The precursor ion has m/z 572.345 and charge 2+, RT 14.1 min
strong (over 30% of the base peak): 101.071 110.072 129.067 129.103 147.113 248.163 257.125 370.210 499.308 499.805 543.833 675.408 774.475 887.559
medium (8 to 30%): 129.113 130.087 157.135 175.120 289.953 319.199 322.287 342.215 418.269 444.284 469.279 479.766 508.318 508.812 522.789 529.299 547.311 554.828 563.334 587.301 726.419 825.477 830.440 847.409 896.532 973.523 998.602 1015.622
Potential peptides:
#1 GAQLVKEVATK 0.99
Modifications: none; Chemical formula: C50H90N14O16; Intensity explained: 83%; Bonds covered: 10 of 10; Termini: one end was not made by the enzyme; Stretches of unproven order: none
Matched peaks: 774.475 [y_7], 257.125 [b_3], 129.103 [y_1-H2O], 101.071 [a_2], 675.408 [y_6], 887.559 [y_8], 147.113 [y_1], 499.805 [y_9-NH3++], 370.210 [b_4], 499.308 [y_9-H2O++], 129.067 [b_2], 543.833 [y_10++], 248.163 [y_2], 418.269 [y_4], 547.311 [y_5], 508.318 [y_9++], 896.532 [b_9], 563.334 [precursor-H2O++], 130.087 [y_1-NH3], 469.279 [b_5], 726.419 [b_7], 319.199 [y_3], 529.299 [y_5-H2O], 998.602 [y_9-NH3], 342.215 [a_4], 444.284 [y_8++], 1015.622 [y_9]

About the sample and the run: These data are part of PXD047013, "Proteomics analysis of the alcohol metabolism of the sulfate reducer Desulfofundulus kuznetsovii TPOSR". Species of origin: Desulfofundulus sp. TPOSR. Sample conditions: strain: TPOSR (DSM 110707); genome: GCF_011393055.1; material: cells; treatment: lactate (20 mM) as electron donor; time: mid-exponential phase. The protein sample was treated with trypsin for digestion. How were the spectra acquired? On Orbitrap Exploris 480, using HCD.